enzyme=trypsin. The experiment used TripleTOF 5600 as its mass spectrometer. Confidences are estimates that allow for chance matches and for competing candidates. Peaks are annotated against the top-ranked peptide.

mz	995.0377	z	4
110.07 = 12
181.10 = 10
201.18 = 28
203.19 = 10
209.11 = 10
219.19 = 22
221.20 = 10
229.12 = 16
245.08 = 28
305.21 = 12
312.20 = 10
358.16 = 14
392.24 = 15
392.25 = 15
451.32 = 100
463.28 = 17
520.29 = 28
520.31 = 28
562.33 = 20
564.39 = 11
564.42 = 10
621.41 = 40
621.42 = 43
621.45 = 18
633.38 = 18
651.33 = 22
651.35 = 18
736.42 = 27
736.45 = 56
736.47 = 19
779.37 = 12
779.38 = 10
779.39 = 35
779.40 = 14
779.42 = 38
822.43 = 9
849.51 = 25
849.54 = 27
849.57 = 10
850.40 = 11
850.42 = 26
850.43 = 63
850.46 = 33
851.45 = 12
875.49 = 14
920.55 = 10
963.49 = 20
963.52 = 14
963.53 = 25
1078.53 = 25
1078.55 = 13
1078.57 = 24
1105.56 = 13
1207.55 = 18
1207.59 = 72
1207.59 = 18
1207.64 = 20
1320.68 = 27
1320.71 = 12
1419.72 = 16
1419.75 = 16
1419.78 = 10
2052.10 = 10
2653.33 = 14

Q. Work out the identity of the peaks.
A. 451.32: y1 +K[iTRAQ8plex], 621.42: y3 +GL, 736.45: y4 +D, 849.54: y5 +L, 963.49: y15++, 392.25: b1 +[iTRAQ8plex]-S, 463.28: b2 +A, 520.31: b3 +G, 651.35: b4 +M, 779.40: b5 +Q, 850.43: b6 +A, 963.53: b7 +I, 1078.55: b8 +D, 1207.59: b9 +E, 1320.68: b10 +I, 1419.75: b11 +V, 2052.10: b17, 2653.33: b22, 562.33: int. PTLLH, 633.38: int. PTLLHA, 110.07: Imm-H, 305.21: whole tag

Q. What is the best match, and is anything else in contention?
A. {"[iTRAQ8plex]-SAGMQAIDEIVPTLLHALEDDETSDTALDGLK[iTRAQ8plex]": "confident"}

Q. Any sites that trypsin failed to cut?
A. There are none.